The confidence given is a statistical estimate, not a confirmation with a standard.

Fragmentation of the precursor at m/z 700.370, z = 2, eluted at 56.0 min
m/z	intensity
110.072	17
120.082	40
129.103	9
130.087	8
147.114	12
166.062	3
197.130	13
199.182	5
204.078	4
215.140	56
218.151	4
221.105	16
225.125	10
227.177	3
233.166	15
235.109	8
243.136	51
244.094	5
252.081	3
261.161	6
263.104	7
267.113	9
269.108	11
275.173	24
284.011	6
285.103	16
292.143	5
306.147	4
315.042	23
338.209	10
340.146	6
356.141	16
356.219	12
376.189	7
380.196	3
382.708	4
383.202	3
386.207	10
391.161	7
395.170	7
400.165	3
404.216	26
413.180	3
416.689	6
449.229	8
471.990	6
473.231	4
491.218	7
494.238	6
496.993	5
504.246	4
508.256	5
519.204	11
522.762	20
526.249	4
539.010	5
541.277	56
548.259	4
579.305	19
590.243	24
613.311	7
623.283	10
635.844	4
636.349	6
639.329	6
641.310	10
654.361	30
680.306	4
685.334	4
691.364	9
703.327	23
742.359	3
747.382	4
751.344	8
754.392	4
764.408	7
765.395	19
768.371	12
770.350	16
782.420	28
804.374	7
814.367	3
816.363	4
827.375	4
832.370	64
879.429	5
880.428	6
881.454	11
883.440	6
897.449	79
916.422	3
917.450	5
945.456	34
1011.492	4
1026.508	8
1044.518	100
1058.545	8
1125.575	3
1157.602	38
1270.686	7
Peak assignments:
- 1044.518: y9
- 897.449: y8
- 215.140: a2
- 541.277: y5
- 243.136: b2
- 120.082: Imm-F
- 1157.602: y10
- 654.361: y6
- 782.420: y7
- 404.216: y4
- 275.173: y3
- 522.762: y9^2+
- 765.395: y7-17
- 579.305: y10^2+
- 110.072: Imm-H
- 233.166: internal LF-28
- 356.219: b3
- 147.114: y1
- 386.207: y4-18
- 338.209: b3-18
- 225.125: b2-18
- 129.103: y1-18
- 691.364: parent-18^2+
- 449.229: y8^2+
- 130.087: y1-17
- 1026.508: y9-18
- 235.109: internal FD-28
- 391.161: internal FDQ
- 376.189: internal LFD
- 395.170: internal HEGA
- 263.104: internal FD
- 1270.686: y11
- 764.408: y7-18
- 636.349: y6-18
- 494.238: internal DQLH
- 261.161: internal LF
- 880.428: y8-17
- 199.182: internal LL-28
- 244.094: internal DQ
- 508.256: internal QLHE
- 504.246: internal LFDQ
- 635.844: y11^2+
- 382.708: y7-18^2+
- 218.151: y2
- 380.196: internal LHE
- 383.202: y7-17^2+
- 1125.575: b9
- 227.177: internal LL
Best candidate: ELLFDQLHEGAK
Posterior probability: 0.99
Modified residues: none; Calculated mass: 1398.7143 Da; Bond coverage: 11 of 11; Organism: Homo sapiens; Observed mass: 1398.725 Da; Order not shown by the fragments: none

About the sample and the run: The sample is from Homo sapiens. Acquired with HCD fragmentation.